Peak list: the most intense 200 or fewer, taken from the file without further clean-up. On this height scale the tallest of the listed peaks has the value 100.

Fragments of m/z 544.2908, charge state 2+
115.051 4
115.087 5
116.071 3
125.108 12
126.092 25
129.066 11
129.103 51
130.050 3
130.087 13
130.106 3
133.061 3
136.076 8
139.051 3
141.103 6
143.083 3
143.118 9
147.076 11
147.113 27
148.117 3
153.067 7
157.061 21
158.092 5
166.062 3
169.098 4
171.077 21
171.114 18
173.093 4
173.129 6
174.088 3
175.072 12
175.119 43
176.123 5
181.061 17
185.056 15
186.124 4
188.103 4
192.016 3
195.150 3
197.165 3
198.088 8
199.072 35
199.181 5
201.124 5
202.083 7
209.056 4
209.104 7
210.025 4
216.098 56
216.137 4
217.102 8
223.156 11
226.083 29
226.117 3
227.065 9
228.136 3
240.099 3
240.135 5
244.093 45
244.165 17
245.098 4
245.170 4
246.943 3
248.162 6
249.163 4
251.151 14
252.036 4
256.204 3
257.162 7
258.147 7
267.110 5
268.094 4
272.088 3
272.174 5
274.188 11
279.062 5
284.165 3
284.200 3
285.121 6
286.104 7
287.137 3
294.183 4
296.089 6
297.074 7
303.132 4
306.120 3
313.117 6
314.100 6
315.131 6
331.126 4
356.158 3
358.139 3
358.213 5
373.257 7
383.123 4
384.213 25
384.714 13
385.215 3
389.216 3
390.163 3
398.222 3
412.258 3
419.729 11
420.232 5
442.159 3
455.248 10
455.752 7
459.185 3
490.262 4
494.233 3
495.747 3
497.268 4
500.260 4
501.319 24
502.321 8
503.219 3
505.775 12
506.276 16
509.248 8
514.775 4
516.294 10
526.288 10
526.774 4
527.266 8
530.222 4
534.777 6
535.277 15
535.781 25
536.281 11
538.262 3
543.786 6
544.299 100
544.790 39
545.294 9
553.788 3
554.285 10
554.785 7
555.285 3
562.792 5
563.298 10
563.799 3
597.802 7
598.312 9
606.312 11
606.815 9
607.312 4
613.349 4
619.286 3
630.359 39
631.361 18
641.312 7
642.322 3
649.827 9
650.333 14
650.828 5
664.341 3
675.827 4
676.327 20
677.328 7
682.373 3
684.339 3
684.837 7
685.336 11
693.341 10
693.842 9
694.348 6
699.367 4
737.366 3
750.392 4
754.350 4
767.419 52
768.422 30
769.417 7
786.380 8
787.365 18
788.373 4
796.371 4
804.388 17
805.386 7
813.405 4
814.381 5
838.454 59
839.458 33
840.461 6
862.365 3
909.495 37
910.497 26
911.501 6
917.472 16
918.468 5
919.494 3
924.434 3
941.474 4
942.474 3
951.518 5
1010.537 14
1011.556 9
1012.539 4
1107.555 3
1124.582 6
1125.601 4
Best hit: K[Acetyl]LQGETNQK [possible, 55%]; or [Acetyl]-KLQGETNQK [unlikely, 20%]
Neutral mass: 1086.567 Da
Assignments (top candidate): 147.113 y1+ +K, 389.216 y3+ +NQ, 490.262 y4+ +T, 676.327 y6+ +GE, 804.388 y7+ +Q, 917.472 y8+ +L, 284.200 b2+ +K[Acetyl]L, 412.258 b3+ +Q, 598.312 b5+ +GE, 699.367 b6+ +T, 813.405 b7+ +N, 941.474 b8+ +Q, 129.103 y1-H2O+, 130.087 y1-NH3+, 257.162 y2-H2O+, 258.147 y2-NH3+, 786.380 y7-H2O+, 787.365 y7-NH3+, 924.434 b8-NH3+, 143.118 a1+, 256.204 a2+, 535.781 prec-NH3++, 126.092 imm. K(ac)-NH3, 130.106 y1-H2O+ M+1, 148.117 y1+ M+1, 536.281 prec-NH3++ M+1, 677.328 y6+ M+1, 788.373 y7-NH3+ M+1, 805.386 y7+ M+1, 918.468 y8+ M+1, 942.474 b8+ M+1

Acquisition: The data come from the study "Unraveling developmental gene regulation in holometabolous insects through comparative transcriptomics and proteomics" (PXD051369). Origin (species): Bombyx mori. Sample details: material: whole animal; time: pupa, day 3 post-pupation; stage: pupa. Protease for the digest: trypsin. The mass spectrometer used was Orbitrap Exploris 480, with HCD as the fragmentation method.